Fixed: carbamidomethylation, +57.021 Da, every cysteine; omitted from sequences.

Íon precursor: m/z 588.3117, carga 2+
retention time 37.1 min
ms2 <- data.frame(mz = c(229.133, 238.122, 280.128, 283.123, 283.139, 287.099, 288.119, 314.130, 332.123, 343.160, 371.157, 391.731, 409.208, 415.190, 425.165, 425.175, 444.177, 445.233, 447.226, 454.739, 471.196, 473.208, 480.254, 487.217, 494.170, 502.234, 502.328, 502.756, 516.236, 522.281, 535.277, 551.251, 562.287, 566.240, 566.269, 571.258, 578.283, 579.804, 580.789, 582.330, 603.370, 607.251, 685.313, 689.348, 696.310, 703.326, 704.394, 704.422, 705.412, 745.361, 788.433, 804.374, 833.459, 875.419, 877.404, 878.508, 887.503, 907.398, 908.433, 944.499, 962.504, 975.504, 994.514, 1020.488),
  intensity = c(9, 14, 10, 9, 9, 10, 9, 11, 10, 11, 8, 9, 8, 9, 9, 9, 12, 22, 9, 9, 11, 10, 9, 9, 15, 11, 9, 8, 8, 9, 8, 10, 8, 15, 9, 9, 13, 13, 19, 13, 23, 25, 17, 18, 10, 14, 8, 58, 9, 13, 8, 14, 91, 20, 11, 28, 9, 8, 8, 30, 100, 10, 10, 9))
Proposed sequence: GGVEETTELLK [99%]
Modified residues: none
Molecular formula: C50H86N12O20
Precursor mass error: +0.6 ppm
Explained intensity: 35%
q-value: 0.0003
Organism: Homo sapiens
Stretches of unproven order: G1-V3, E8-K11
Peak annotations:
mz,ion
343.16,b4+
502.33,y4+
522.28,y9-H2O++
579.80,p-NH3++
603.37,y5+
704.42,y6+
833.46,y7+
944.50,y8-H2O+
962.50,y8+

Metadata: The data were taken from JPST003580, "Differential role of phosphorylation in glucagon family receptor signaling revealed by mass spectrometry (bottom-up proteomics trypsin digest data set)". The sample comes from Homo sapiens. FreeStyle 293-F lysates; anti-FLAG (or streptavidin) enrichment on AssayMap Bravo; reduction, alkylation, trypsin/Lys-C digest; nanoElute C18 80 min gradient on timsTOF Pro, DDA-PASEF and DIA-PASEF; Mascot search and Skyline quantification. Conditions of this sample: strain: FreeStyle 293-F; material: cells; treatment: vehicle (DMSO); time: 10 min. Proteins were subjected to digestion with trypsin.